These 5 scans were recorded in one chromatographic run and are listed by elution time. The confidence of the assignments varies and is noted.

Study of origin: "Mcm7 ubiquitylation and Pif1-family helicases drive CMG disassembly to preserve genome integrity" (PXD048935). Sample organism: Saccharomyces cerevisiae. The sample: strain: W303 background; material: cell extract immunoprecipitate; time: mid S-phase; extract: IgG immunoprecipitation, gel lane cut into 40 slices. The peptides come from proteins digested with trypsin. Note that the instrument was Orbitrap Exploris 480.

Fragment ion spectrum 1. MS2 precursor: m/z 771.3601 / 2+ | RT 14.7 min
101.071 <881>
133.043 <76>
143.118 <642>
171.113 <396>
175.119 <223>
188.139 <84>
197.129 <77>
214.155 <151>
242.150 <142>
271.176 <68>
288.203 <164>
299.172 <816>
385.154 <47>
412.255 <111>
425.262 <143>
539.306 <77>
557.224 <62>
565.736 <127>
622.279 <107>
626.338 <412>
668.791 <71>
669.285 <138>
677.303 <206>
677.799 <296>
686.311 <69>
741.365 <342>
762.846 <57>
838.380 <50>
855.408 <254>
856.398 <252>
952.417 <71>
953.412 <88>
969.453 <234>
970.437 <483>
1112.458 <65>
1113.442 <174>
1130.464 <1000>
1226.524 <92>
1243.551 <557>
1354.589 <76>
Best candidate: GLQLC(cam)N(deam)NDSNHLR (0.85) / GLQLC(cam)NN(deam)DSNHLR (0.10)
Bonds covered: 11 of 12 | Organism: Saccharomyces cerevisiae | Stretches of unproven order: G1-L2
Assignments (first sequence):
- 175.119: y1
- 288.203: y2
- 425.262: y3
- 539.306: y4
- 626.338: y5
- 741.365: y6
- 855.408: y7
- 970.437: y8
- 1130.464: y9
- 565.736: y9(2+)
- 1243.551: y10
- 622.279: y10(2+)
- 686.311: y11(2+)
- 171.113: b2
- 299.172: b3
- 412.255: b4
- 838.380: y7-17
- 952.417: y8-18
- 953.412: y8-17
- 1112.458: y9-18
- 1113.442: y9-17
- 557.224: y9-17(2+)
- 1226.524: y10-17
- 1354.589: y11-17
- 677.303: y11-18(2+)
- 677.799: y11-17(2+)
- 143.118: a2
- 271.176: a3
- 762.846: precursor-17(2+)
- 214.155: int(LQ-28)
- 242.150: int(LQ)
- 101.071: Imm-Q
- 133.043: Imm-C(cam)

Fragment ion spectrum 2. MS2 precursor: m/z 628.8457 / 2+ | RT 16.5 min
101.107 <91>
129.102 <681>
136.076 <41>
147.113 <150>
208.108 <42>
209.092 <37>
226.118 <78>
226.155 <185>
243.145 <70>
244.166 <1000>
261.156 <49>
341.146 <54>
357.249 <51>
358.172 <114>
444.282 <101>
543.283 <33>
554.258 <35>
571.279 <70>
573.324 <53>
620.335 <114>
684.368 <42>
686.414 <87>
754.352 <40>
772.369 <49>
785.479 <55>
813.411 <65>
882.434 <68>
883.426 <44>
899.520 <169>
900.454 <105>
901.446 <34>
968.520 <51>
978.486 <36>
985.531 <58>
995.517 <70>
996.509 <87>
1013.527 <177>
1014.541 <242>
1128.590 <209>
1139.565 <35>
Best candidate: KNN(deam)NVLESLPK (0.99)
Bonds covered: 10 of 10 | Organism: Saccharomyces cerevisiae | Stretches of unproven order: none
Assignments:
- 147.113: y1
- 244.166: y2
- 357.249: y3
- 444.282: y4
- 573.324: y5
- 686.414: y6
- 785.479: y7
- 899.520: y8
- 1014.541: y9
- 1128.590: y10
- 243.145: b2
- 358.172: b3
- 571.279: b5
- 684.368: b6
- 813.411: b7
- 1013.527: b9
- 129.102: y1-18
- 226.155: y2-18
- 226.118: b2-17
- 341.146: b3-17
- 554.258: b5-17
- 882.434: b8-18
- 995.517: b9-18
- 996.509: b9-17
- 101.107: a1
- 985.531: a9
- 620.335: precursor-17(2+)

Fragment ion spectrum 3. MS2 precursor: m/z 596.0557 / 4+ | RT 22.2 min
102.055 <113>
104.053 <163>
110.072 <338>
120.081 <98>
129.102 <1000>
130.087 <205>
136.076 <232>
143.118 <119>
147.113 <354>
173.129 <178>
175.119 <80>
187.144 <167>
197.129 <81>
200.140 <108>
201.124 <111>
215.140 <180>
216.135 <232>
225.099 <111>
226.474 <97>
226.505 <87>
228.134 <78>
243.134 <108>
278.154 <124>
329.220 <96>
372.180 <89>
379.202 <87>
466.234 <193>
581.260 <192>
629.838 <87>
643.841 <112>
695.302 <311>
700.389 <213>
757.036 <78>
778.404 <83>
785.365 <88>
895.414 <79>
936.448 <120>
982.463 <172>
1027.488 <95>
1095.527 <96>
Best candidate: LSKLEEINLSHLSSLNDSTMK with a sodium ion in place of a proton (+21.982 Da) (unlocalised) (0.90)
Organism: Saccharomyces cerevisiae
Assignments:
- 147.113: y1
- 278.154: y2
- 379.202: y3
- 466.234: y4
- 581.260: y5
- 695.302: y6
- 895.414: y8
- 982.463: y9
- 1095.527: y10
- 201.124: b2
- 329.220: b3
- 643.841: b11(2+)
- 700.389: b12(2+)
- 129.102: y1-18
- 130.087: y1-17
- 778.404: b14-18(2+)
- 173.129: a2
- 200.140: int(IN-28)
- 215.140: int(LE-28)
- 216.135: int(SK)
- 225.099: int(SH)
- 228.134: int(IN)
- 243.134: int(LE)
- 102.055: Imm-E
- 104.053: Imm-M
- 110.072: Imm-H

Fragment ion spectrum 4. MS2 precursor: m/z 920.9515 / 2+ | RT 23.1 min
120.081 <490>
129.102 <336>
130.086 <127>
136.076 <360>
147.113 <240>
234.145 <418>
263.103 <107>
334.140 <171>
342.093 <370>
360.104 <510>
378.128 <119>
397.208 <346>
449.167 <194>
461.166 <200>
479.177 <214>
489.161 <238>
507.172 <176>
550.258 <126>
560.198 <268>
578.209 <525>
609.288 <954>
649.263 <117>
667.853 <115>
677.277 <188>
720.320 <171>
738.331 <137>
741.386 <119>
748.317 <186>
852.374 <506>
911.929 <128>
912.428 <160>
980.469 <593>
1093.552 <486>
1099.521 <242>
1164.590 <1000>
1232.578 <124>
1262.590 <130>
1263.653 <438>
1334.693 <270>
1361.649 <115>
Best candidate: none found

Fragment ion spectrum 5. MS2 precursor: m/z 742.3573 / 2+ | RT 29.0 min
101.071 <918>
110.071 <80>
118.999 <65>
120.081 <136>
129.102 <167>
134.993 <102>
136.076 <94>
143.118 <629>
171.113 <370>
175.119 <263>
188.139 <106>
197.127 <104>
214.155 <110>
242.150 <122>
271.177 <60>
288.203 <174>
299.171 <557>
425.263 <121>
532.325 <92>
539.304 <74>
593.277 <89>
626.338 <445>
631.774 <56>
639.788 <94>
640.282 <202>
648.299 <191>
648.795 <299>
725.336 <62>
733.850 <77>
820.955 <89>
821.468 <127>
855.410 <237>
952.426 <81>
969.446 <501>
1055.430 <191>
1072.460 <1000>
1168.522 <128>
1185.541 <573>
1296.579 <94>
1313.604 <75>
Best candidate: GLQLCNNDSNHLR (0.99)
Bonds covered: 10 of 12 | Organism: Saccharomyces cerevisiae | Stretches of unproven order: G1-L2, N7-D8
Assignments:
- 175.119: y1
- 288.203: y2
- 425.263: y3
- 539.304: y4
- 626.338: y5
- 855.410: y7
- 969.446: y8
- 1072.460: y9
- 1185.541: y10
- 593.277: y10(2+)
- 1313.604: y11
- 171.113: b2
- 299.171: b3
- 952.426: y8-17
- 1055.430: y9-17
- 1168.522: y10-17
- 1296.579: y11-17
- 648.299: y11-18(2+)
- 648.795: y11-17(2+)
- 725.336: b7-18
- 143.118: a2
- 271.177: a3
- 733.850: precursor-17(2+)
- 214.155: int(LQ-28)
- 242.150: int(LQ)
- 101.071: Imm-Q
- 110.071: Imm-H